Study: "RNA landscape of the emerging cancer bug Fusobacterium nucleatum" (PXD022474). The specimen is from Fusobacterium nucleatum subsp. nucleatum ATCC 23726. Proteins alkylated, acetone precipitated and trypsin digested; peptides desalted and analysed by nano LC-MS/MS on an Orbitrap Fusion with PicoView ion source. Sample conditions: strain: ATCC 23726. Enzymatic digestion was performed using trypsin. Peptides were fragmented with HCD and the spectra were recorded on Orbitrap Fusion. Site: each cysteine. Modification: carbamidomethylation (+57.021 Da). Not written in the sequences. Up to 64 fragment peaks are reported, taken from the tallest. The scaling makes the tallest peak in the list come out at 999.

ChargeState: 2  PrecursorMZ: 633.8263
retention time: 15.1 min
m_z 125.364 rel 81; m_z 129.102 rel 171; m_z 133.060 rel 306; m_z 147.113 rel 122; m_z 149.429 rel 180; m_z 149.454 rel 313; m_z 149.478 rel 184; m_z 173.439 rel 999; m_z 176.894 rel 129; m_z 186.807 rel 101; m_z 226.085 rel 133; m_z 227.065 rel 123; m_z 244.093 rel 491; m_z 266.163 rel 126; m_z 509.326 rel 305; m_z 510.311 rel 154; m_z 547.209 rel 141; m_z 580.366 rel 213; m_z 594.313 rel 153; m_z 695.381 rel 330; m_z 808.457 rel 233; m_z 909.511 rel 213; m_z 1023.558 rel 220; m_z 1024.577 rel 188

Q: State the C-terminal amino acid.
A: K, that is, lysine.

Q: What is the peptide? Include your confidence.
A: {"DQNTLDAPHKK": "99%"}

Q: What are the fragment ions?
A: 129.102 [y1-H2O], 147.113 [y1], 226.085 [b2-H2O], 227.065 [b2-NH3], 244.093 [b2], 266.163 [internal-HK], 509.326 [y4], 580.366 [y5], 695.381 [y6], 808.457 [y7], 909.511 [y8], 1023.558 [y9]

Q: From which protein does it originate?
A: Glyceraldehyde-3-phosphate dehydrogenase (gap, D5RAR0), residues 183 to 193.

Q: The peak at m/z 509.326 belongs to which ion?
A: You are looking at y4 at m/z 509.326, which corresponds to the last 4 residues (PHKK), charge 1+.

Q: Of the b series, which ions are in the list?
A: b2.

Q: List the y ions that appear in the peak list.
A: y1, y4, y5, y6, y7, y8 and y9.